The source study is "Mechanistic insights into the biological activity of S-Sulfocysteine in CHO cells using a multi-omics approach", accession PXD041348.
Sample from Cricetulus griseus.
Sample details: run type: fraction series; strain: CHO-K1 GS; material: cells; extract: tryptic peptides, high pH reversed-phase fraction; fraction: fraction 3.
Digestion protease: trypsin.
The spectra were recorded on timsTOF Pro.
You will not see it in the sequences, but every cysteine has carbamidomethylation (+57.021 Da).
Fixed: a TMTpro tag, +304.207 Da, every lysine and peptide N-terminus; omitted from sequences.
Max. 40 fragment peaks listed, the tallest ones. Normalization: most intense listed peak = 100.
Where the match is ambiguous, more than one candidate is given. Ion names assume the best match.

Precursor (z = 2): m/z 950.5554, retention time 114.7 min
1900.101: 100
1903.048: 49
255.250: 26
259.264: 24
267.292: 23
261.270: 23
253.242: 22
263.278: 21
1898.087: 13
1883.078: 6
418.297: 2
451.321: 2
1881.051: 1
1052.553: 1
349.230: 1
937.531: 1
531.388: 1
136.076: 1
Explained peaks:
1900.101: p
418.297: b(1)
451.321: y(1)
1052.553: b(6)
937.531: b(5)
531.388: b(2)
136.076: immonium Y
Proposed sequence: IIYNEDNGIIK, probable
Theoretical neutral mass: 1899.0963 Da; Error: -0.0 ppm; Intensity explained: 34%; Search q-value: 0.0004; Measured neutral mass: 1899.096 Da; Peptide ends: one end was not made by the enzyme; Residues the ladder does not order: Y3-E5, N7-I10